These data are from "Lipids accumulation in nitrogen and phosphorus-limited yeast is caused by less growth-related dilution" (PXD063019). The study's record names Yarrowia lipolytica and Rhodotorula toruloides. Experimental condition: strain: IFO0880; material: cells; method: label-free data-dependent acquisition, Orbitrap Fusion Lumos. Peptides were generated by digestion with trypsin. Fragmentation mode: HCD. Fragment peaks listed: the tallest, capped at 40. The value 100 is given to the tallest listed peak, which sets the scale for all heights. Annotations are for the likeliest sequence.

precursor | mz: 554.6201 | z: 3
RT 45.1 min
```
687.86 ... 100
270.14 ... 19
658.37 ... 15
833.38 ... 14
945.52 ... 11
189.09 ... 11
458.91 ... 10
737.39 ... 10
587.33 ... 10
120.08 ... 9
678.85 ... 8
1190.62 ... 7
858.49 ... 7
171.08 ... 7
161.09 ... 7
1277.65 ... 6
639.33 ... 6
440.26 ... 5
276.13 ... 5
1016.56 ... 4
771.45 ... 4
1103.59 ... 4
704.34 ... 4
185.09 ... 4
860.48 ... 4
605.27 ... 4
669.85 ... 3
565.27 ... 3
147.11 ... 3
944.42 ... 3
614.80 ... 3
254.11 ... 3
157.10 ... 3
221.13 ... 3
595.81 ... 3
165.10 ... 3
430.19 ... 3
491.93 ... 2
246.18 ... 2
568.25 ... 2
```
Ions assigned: [(147.11, "y1 +K"), (246.18, "y2 +V"), (440.26, "y4 +GH"), (587.33, "y5 +F"), (658.37, "y6 +A"), (771.45, "y7 +L"), (858.49, "y8 +S"), (945.52, "y9 +S"), (1016.56, "y10 +A"), (1103.59, "y11 +S"), (1190.62, "y12 +S"), (595.81, "y12(2+)"), (1277.65, "y13 +S"), (639.33, "y13(2+)"), (687.86, "y14(2+) +P"), (458.91, "y14(3+)"), (737.39, "y15(2+) +V"), (491.93, "y15(3+)"), (189.09, "b2 +TS"), (678.85, "y14-18(2+)"), (171.08, "b2-18"), (270.14, "b3-18"), (161.09, "a2"), (157.10, "PS-28 internal"), (185.09, "PS internal"), (276.13, "AFG internal"), (430.19, "PSSSA internal"), (120.08, "imm F")]
Shortlist:
  TSVPSSSASSLAFGHVK (almost certain)
PTMs: none
Theoretical neutral mass: 1660.8420 Da
Mass error: -2.2 ppm
Matched intensity: 85%
Bond coverage: 14 of 16
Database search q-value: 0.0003
Protein: Proteophosphoglycan ppg4 (AAT19DRAFT_11230, A0A2S9ZXL9)
Residues: 392-408
Stretches of unproven order: T1-S2, G14-H15